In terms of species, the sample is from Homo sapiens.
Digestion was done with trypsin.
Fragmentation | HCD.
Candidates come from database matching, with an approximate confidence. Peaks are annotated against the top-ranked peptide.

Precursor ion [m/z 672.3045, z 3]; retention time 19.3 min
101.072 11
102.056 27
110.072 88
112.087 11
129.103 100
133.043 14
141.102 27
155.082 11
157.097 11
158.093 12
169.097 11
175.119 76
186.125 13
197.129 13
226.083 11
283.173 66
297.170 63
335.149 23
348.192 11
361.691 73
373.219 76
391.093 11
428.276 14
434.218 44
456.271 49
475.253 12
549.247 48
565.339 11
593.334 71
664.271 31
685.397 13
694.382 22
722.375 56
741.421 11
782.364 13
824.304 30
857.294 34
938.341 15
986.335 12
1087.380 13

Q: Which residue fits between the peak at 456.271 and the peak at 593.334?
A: A residue mass of 137.059, that of histidine (H), matches the observed gap of 137.063.

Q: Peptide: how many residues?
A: 15 residues in total.

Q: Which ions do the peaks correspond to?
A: 175.12 y1 | 335.15 y2 | 434.22 y3 | 549.25 y4 | 664.27 y5 | 824.30 y6 | 938.34 y7 | 456.27 b3 | 593.33 b4 | 297.17 b4^2 | 722.38 b5 | 361.69 b5^2 | 475.25 b7^2 | 158.09 y1-NH3 | 428.28 a3 | 565.34 a4 | 694.38 a5 | 391.09 int(C[+57.0215]DD) | 101.07 imm(Q) | 102.06 imm(E) | 110.07 imm(H) | 112.09 imm(R-NH3) | 133.04 imm(C(cam))

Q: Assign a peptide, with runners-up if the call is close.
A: RWLHEINQNC[+57.0215]DDVC[+57.0215]R
Confidence: 99%